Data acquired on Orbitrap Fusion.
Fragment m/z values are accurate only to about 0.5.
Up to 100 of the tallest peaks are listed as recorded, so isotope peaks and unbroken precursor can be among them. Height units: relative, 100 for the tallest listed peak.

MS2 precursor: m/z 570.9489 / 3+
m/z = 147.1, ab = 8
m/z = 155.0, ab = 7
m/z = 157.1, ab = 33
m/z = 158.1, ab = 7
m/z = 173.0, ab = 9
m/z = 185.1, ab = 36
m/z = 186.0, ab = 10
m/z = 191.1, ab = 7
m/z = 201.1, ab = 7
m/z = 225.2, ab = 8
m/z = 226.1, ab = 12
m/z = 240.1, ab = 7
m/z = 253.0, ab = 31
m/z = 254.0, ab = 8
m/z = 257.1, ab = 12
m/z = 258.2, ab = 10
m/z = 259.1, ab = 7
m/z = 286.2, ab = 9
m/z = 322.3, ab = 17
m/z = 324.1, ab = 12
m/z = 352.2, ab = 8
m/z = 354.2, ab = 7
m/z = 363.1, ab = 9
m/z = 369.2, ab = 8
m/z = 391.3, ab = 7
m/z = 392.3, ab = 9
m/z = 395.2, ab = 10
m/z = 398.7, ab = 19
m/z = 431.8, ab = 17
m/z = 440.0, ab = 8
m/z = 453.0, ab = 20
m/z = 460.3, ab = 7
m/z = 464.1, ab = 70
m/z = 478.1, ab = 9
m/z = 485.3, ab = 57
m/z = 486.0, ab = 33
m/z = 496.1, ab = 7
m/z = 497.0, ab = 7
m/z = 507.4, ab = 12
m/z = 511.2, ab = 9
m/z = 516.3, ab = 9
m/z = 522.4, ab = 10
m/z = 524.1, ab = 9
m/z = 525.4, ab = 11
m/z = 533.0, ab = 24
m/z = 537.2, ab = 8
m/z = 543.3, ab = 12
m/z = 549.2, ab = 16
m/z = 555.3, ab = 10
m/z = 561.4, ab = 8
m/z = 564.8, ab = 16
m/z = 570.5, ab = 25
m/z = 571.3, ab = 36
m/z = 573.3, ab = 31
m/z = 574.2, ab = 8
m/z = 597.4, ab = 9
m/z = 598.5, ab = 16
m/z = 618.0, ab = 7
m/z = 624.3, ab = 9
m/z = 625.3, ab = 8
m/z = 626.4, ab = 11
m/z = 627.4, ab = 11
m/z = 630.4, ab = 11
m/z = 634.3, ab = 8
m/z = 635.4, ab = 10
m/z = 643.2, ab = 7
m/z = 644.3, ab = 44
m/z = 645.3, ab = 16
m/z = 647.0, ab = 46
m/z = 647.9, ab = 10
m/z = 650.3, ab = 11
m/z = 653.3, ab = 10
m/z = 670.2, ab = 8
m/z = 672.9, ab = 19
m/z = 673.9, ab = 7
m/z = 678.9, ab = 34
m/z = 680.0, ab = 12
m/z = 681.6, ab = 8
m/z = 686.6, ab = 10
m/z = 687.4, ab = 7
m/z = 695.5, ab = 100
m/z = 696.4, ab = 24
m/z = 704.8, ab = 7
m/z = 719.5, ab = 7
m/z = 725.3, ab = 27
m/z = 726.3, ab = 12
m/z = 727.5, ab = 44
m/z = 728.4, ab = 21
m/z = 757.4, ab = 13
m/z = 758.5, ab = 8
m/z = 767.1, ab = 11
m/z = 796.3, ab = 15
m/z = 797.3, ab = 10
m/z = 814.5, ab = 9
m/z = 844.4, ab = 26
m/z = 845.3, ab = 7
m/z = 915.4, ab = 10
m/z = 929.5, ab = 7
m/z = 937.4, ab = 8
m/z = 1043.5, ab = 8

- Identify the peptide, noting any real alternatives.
  - DHAATTAGAASLAGGHHR(+10), 99%

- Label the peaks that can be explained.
  185.1	y1
225.2	a2
253.0	b2
324.1	b3
363.1	b8 2+
395.2	b4
398.7	b9 2+
464.1	b16 3+
496.1	b5
516.3	y4
522.4	y11 2+
525.4	b12-H2O 2+
573.3	y5
574.2	y5 13C
597.4	b6
598.5	b14 2+
644.3	y6
645.3	y6 13C
695.5	b16 2+
725.3	b8
726.3	b8 13C
757.4	y7
758.5	y7 13C
796.3	b9
797.3	b9 13C
844.4	y8
845.3	y8 13C
915.4	y9
1043.5	y11

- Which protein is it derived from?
  General transcription factor IIE subunit 1 (GTF2E1, P29083), residues 219 to 236.

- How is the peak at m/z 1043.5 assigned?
  The peak at m/z 1043.5 is assigned to y11, which represents the last 11 residues (GAASLAGGHHR), charge 1+.